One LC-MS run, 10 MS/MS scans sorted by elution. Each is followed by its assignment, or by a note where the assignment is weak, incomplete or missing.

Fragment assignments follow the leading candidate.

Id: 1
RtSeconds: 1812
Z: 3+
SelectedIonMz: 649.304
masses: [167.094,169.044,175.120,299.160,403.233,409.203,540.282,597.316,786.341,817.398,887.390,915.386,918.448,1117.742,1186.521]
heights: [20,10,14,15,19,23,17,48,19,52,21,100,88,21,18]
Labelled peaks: 175.12 = y1, 403.23 = y3, 597.32 = y4, 299.16 = y4++, 817.40 = y6, 409.20 = y6++, 918.45 = y7, 786.34 = b8, 915.39 = b9, 887.39 = a9
Interpretation: RPTDDGGSEITGYH[Carbamidomethyl]VER - more likely than not, 70%; or none of these - less likely, 30%

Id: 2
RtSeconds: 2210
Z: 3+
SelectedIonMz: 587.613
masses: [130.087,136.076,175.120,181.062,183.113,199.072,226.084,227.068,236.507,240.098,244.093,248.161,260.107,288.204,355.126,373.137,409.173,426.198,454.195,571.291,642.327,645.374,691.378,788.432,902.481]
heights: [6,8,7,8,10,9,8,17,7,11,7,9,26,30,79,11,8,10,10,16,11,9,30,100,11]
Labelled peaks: 691.38 = y5, 788.43 = y6, 902.48 = y7, 373.14 = b3, 130.09 = y1-NH3, 571.29 = y9-NH3++, 227.07 = b2-H2O, 355.13 = b3-H2O, 454.20 = b4-H2O, 244.09 = internal DQ, 260.11 = internal MQ, 642.33 = internal PPK[Carbamidomethyl]FD
Interpretation: EDQVMQQNPPK[Carbamidomethyl]FDK - less likely, 25%; or EDQVMQQNPPKFD[Carbamidomethyl]K - less likely, 15%; or none of these - about even, 60%

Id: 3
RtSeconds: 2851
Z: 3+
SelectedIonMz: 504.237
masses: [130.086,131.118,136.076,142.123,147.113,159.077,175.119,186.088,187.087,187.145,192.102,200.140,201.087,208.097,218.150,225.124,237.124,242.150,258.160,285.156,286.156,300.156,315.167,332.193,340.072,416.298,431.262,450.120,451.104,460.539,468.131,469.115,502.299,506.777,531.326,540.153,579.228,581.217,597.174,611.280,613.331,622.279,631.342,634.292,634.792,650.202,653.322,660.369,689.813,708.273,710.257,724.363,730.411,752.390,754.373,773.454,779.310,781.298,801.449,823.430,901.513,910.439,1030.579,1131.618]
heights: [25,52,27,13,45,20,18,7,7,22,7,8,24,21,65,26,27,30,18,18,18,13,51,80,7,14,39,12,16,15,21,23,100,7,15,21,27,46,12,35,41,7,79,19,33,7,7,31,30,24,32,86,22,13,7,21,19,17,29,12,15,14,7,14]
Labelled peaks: 147.11 = y1, 218.15 = y2, 332.19 = y3, 431.26 = y4, 502.30 = y5, 631.34 = y6, 730.41 = y7, 801.45 = y8, 242.15 = b2, 581.22 = b5, 710.26 = b6, 781.30 = b7, 130.09 = y1-NH3, 200.14 = y2-H2O, 315.17 = y3-NH3, 613.33 = y6-H2O, 225.12 = b2-NH3, 186.09 = internal NA, 201.09 = internal EA, 285.16 = internal AVN, 300.16 = internal EAV, 340.07 = internal DAE[Cation:Al], 468.13 = internal QDAE[Cation:Al], 469.12 = internal DAE[Cation:Al]E
Interpretation: LQDAEEAVEAVNAK plus an aluminium ion in place of three protons (+23.958 Da), site not determined - highly likely, 90%

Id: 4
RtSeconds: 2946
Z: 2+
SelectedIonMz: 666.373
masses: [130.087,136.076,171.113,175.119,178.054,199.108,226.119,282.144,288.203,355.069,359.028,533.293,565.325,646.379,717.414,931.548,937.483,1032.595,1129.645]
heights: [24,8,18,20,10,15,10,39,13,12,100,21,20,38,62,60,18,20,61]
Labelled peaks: 533.29 = y4, 646.38 = y5, 717.41 = y6, 931.55 = y8, 1032.60 = y9, 1129.65 = y10, 565.33 = y10++, 130.09 = y1-NH3, 282.14 = b3-H2O, 171.11 = internal TP-CO, 199.11 = internal TP
Interpretation: TTPTTLALEK[Formyl]TK - more likely than not, 75%; or TTPTTLALEKTK[Formyl] - less likely, 10%; or none of these - less likely, 15%

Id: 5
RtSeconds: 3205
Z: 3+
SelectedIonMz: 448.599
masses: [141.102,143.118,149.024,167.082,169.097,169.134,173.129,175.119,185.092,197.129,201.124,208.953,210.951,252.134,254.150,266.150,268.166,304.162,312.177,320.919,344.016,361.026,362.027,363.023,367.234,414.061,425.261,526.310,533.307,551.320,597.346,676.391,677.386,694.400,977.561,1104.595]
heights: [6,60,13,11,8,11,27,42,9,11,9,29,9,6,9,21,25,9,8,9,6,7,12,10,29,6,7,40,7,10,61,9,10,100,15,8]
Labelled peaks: 175.12 = y1, 312.18 = y2, 425.26 = y3, 526.31 = y4, 597.35 = y5, 694.40 = y6, 977.56 = y9, 268.17 = b2, 367.23 = b3, 551.32 = b5, 676.39 = y6-H2O, 533.31 = b5-H2O, 143.12 = a1, 141.10 = internal PA-CO, 167.08 = internal PS-H2O, 169.10 = internal PA, 169.13 = internal PV-CO, 185.09 = internal PS, 197.13 = internal PV
Interpretation: [Carbamidomethyl]-LPVPSVPATIHR - more likely than not, 75%; or none of these - less likely, 25%

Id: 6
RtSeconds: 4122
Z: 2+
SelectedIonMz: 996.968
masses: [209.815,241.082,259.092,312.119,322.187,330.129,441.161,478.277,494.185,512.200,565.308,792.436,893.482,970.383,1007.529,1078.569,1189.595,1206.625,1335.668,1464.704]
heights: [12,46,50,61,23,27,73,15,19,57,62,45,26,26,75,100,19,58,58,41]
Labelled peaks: 322.19 = y2, 478.28 = y3, 565.31 = y4, 792.44 = y6, 893.48 = y7, 1007.53 = y8, 1078.57 = y9, 1206.63 = y10, 1335.67 = y11, 1464.70 = y12, 1189.60 = y10-NH3, 312.12 = b3-NH3, 441.16 = b4-NH3, 512.20 = b5-NH3, 241.08 = internal EE-H2O, 259.09 = internal EE, 330.13 = internal AEE
Interpretation: QAEEAEEQANTNLSK[Formyl]FR - highly likely, 90%
Formula: C82H129N25O33 | Calculated mass: 1991.9185 Da | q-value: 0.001

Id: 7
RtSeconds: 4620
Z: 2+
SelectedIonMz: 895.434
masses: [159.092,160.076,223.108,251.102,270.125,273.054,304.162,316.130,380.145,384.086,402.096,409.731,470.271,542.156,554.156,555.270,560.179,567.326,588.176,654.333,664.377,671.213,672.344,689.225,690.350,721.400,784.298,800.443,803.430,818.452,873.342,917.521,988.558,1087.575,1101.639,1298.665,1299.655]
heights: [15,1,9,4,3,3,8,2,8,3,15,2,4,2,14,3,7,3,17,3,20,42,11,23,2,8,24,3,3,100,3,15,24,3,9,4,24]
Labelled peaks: 470.27 = y4, 567.33 = y5, 664.38 = y6, 721.40 = y7, 818.45 = y8, 409.73 = y8++, 917.52 = y9, 988.56 = y10, 1101.64 = y11, 273.05 = b2, 402.10 = b3, 588.18 = b4, 689.23 = b5, 873.34 = b7, 800.44 = y8-H2O, 384.09 = b3-H2O, 671.21 = b5-H2O, 784.30 = b6-H2O, 560.18 = a4, 316.13 = internal EW, 159.09 = immonium W
Interpretation: C[Pyro-carbamidomethyl]EEWTIAVPGPPHSVK - more likely than not, 75%; or none of these - less likely, 25%

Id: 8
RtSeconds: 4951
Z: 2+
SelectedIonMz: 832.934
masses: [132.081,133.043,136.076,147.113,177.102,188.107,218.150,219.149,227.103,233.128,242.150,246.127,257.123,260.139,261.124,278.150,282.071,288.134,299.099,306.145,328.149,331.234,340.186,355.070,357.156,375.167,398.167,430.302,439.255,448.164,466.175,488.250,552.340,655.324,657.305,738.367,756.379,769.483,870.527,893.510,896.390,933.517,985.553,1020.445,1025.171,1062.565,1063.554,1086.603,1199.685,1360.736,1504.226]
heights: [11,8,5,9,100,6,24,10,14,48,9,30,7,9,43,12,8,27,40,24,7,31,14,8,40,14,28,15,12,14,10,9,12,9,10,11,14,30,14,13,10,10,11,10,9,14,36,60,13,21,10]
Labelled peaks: 147.11 = y1, 218.15 = y2, 331.23 = y3, 430.30 = y4, 769.48 = y7, 870.53 = y8, 985.55 = y9, 1086.60 = y10, 1199.69 = y11, 306.15 = b2, 466.18 = b3, 896.39 = b7, 288.13 = b2-H2O, 448.16 = b3-H2O, 177.10 = a1, 278.15 = a2, 227.10 = internal PE, 328.15 = internal TPE, 340.19 = internal PEI, 357.16 = internal TC[Carbamidomethyl]I-H2O, 375.17 = internal TC[Carbamidomethyl]I, 439.26 = internal PEIV, 552.34 = internal PEIVL, 133.04 = immonium C(cam)
Interpretation: [Carbamidomethyl]-FTC[Carbamidomethyl]ITDTPEIVLAK - more likely than not, 70%; or none of these - less likely, 30%

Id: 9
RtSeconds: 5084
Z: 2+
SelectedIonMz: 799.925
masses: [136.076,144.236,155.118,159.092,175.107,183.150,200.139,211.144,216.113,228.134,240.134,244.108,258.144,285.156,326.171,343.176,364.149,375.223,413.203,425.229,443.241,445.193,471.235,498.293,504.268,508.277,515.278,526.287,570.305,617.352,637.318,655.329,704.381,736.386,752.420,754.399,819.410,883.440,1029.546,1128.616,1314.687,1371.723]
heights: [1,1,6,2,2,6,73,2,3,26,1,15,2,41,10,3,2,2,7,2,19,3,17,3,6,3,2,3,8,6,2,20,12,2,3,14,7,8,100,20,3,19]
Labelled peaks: 375.22 = y3, 504.27 = y4, 617.35 = y5, 704.38 = y6, 819.41 = y7, 1029.55 = y9, 515.28 = y9++, 1128.62 = y10, 1314.69 = y11, 1371.72 = y12, 228.13 = b2, 285.16 = b3, 471.24 = b4, 570.31 = b5, 258.14 = y2-H2O, 200.14 = a2, 443.24 = a4, 183.15 = internal PI-CO, 211.14 = internal PI, 216.11 = internal GW-CO, 244.11 = internal GW, 326.17 = internal PID, 343.18 = internal GWV, 413.20 = internal PIDS, 445.19 = internal DSLE, 526.29 = internal PIDSL, 655.33 = internal PIDSLE, 159.09 = immonium W
Interpretation: [Carbamidomethyl]-GIGWVPIDSLEVEK - more likely than not, 70%; or none of these - less likely, 30%

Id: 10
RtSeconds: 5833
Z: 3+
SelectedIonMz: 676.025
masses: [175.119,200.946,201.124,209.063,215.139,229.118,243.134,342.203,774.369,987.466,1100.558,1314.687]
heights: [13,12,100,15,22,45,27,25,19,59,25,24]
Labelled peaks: 175.12 = y1, 987.47 = y7, 1100.56 = y8, 1314.69 = y10, 229.12 = b2, 342.20 = b3, 201.12 = a2, 215.14 = internal TL, 243.13 = internal LE
Interpretation: DLLELQTLIDVH[Carbamidomethyl]FEQR - less likely, 30%; or DLLELQTLIDVHFE[Carbamidomethyl]QR - less likely, 5%; or none of these - more likely than not, 65%

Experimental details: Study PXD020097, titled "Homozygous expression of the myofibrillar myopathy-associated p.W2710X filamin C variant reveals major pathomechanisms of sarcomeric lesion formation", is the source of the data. The material is from Mus musculus. The study examines homozygous knock-in mice carrying the myofibrillar myopathy-associated filamin C p.W2711X truncation to uncover mechanisms of sarcomeric lesion formation. Type I and type II fibers were laser-microdissected from soleus muscle of homozygous and wild-type mice and compared by label-free spectral-counting proteomics. Experimental condition: material: soleus muscle fiber sarcoplasm, laser-microdissected; extract: tryptic digest. The sample was digested using trypsin. MS/MS acquired on Q Exactive.